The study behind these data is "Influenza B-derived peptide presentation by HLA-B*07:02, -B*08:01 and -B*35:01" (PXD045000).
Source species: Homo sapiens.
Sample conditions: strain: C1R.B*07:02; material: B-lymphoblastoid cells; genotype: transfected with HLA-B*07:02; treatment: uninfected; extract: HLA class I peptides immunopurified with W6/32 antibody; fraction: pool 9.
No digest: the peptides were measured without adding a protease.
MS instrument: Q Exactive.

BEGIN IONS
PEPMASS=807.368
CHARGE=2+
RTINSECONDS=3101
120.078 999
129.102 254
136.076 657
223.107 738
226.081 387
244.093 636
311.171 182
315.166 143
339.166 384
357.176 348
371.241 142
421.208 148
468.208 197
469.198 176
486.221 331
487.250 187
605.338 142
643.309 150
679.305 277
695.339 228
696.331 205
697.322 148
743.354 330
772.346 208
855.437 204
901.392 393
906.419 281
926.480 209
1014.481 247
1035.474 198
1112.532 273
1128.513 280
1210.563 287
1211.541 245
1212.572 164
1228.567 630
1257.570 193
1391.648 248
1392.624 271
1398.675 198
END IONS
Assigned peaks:
  223.107 y2
  643.309 y5
  772.346 y6
  901.392 y7
  1014.481 y8
  1128.513 y9
  1257.570 y10
  244.093 b2
  357.176 b3
  486.221 b4
  1228.567 b10
  1391.648 b11
  696.331 b11 2+
  226.081 b2-H2O
  339.166 b3-H2O
  468.208 b4-H2O
  469.198 b4-NH3
  695.339 b6-H2O
  1210.563 b10-H2O
  1211.541 b10-NH3
  421.208 int KEY
  120.078 imm. F
  136.076 imm. Y
Interpretation: ENLENLEEKEYFG
Reliability: 99%
Runners-up: none found
Modifications: none
Calculated monoisotopic mass: 1612.7257 Da
Cleavages seen: 9 of 12
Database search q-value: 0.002
Protein's organism: Homo sapiens